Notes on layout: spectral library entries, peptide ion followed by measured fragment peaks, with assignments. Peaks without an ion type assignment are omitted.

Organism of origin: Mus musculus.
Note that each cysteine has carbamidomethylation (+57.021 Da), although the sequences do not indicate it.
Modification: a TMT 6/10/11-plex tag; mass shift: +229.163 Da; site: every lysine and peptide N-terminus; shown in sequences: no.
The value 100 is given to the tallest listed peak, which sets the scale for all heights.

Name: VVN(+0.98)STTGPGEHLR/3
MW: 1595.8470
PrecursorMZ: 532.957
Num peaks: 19
110.072 89 immonium H
175.120 27 y1
223.156 28 int HL-CO
230.171 61 cleaved tag
251.151 33 int HL
301.244 29 a1
329.239 64 b1
354.692 25 y6 2+
425.263 28 y3
428.308 34 b2
543.335 100 b3
611.328 53 y5
612.358 15 b4-H2O
630.368 44 b4
708.380 51 y6
713.405 24 b5-H2O
731.416 15 b5
765.402 48 y7
866.450 18 y8
ID confidence: 0.99

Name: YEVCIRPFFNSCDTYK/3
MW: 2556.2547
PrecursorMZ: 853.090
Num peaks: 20
120.081 13 immonium F
133.044 21 immonium C(cam)
136.076 20 immonium Y
217.134 15 int PF-CO
230.171 100 cleaved tag
245.129 11 int PF
365.240 13 a1
376.277 31 y1
393.235 17 b1
494.283 10 a2
522.277 44 b2
539.340 17 y2
593.350 8 a3
621.346 31 b3
640.388 28 y3
753.383 9 a4
781.377 39 b4
894.462 10 b5
1002.479 18 y6
1033.537 21 b6-NH3
ID confidence: 0.99